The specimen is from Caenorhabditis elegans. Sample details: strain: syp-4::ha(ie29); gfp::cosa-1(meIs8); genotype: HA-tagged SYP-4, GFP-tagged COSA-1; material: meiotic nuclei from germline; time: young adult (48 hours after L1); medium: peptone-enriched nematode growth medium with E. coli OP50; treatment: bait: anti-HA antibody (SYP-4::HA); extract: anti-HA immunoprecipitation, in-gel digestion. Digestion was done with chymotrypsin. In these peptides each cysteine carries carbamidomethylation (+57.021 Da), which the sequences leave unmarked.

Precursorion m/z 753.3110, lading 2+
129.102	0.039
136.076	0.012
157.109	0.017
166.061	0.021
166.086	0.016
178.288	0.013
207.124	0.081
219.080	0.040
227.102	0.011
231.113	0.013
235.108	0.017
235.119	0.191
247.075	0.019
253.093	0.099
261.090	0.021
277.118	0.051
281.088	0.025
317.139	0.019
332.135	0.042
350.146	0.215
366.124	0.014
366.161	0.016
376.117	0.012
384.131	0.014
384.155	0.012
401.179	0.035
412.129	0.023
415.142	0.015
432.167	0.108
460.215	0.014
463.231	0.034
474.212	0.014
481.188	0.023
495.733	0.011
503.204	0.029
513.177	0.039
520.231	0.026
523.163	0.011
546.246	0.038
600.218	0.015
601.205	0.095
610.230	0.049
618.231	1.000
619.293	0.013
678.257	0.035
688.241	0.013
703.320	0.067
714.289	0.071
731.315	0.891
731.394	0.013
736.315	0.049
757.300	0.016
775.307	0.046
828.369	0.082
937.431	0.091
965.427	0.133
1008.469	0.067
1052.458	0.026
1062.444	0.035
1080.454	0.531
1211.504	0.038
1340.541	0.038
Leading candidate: RCDADLPHDMEF (99%)
PTMs: only the fixed ones; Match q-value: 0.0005; Species: Caenorhabditis elegans; Measured neutral mass: 1504.607 Da
Fragment ions:
- 166.09: y1
- 207.12: internal PH-CO
- 219.08: internal DM-CO
- 235.12: internal PH
- 247.08: internal DM
- 253.09: internal HD
- 261.09: internal ME
- 277.12: y2-H2O
- 317.14: b2
- 350.15: internal PHD
- 366.16: b6 2+
- 376.12: internal DME
- 384.13: internal HDM
- 415.14: b3-NH3
- 432.17: b3
- 463.23: internal DLPH
- 474.21: b8-H2O 2+
- 481.19: internal PHDM
- 503.20: b4
- 513.18: internal HDME
- 600.22: b5-H2O
- 601.21: b5-NH3
- 610.23: internal PHDME
- 618.23: b5
- 678.26: y5
- 703.32: a6
- 714.29: b6-NH3
- 731.32: b6
- 757.30: y6-H2O
- 775.31: y6
- 828.37: b7
- 937.43: a8
- 965.43: b8
- 1052.46: a9
- 1062.44: b9-H2O
- 1080.45: b9
- 1211.50: b10
- 1340.54: b11